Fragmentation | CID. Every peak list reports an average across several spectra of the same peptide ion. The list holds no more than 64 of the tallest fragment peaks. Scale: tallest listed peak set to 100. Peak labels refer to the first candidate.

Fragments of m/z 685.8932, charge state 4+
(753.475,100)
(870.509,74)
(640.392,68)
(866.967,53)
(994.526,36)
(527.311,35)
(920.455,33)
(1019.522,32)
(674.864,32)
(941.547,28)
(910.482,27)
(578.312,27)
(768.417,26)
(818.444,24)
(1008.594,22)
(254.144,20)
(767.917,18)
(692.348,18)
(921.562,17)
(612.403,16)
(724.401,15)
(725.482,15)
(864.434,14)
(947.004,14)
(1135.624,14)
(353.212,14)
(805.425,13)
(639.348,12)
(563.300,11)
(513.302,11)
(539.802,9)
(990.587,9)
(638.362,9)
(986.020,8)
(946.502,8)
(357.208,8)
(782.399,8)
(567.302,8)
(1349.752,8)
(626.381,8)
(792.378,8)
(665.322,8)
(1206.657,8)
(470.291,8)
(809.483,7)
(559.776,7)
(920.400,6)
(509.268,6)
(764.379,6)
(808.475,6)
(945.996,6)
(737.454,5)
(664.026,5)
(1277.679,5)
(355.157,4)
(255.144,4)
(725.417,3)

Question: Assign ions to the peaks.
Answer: 255.144 y2-NH3, 357.208 b3, 513.302 y4, 527.311 b5, 539.802 y9^2+, 578.312 y17^3+, 612.403 a6, 626.381 y5, 638.362 b13-H2O^2+, 639.348 y12^2+, 640.392 b6, 674.864 y13^2+, 724.401 y14^2+, 725.482 a7, 753.475 b7, 818.444 y16^2+, 866.967 y17^2+, 870.509 y7, 910.482 y18^2+, 921.562 b9, 941.547 y8, 945.996 y19^2+, 946.502 y19^2+ isotope, 947.004 y19^2+ 2nd isotope, 986.020 y20-NH3^2+, 990.587 b10-H2O, 994.526 y20^2+, 1008.594 b10, 1135.624 y10, 1206.657 y11, 1277.679 y12

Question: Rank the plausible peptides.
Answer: KDLGLLLPASPTSVAAAGHAPFLQLPR
Match confidence: firm, 99%
Runners-up: none found

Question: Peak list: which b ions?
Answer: b3, b5, b6, b7, b9 and b10.

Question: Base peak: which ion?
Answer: mz=753.475; ion=b7; description=the first 7 residues (KDLGLLL), charge 1+

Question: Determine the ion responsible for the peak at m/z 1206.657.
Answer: m/z 1206.657 is assigned as y11, that is, the last 11 residues (AGHAPFLQLPR), charge 1+.